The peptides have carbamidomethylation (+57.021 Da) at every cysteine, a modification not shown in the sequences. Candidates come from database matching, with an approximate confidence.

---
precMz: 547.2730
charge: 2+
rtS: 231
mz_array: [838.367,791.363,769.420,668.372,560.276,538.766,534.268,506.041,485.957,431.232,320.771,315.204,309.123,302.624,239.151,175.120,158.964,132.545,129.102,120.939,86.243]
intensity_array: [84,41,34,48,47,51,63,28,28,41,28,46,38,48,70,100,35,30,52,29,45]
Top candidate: VRYDEQQR
ID confidence: 99%
Precursor mass error: +0.2 ppm
Backbone bonds with an ion: 5 of 7
Source protein: Heme haloperoxidase family profile domain-containing protein (ASPBRDRAFT_192007, A0A1L9UVW2)
Order taken from the database: V1-R2, Y3-D4
Interpreted peaks:
m/z 175.120: y1 +R
m/z 431.232: y3 +QQ
m/z 560.276: y4 +E
m/z 838.367: y6 +YD
m/z 534.268: b4
m/z 791.363: b6 +EQ
m/z 239.151: b2-NH3
m/z 538.766: prec-NH3 2+

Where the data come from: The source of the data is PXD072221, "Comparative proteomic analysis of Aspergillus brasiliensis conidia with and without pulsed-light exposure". Sample origin: Aspergillus brasiliensis CBS 101740. Proteins briefly migrated in SDS-PAGE, excised as a single band, cysteines alkylated, trypsin digested; label-free LC-MS/MS on a Q Exactive HF. Experimental condition: strain: CBS 101740; material: conidia; treatment: pulsed light; dose: 1.24 J/cm2. For digestion, trypsin was used. Data acquired on Q Exactive HF.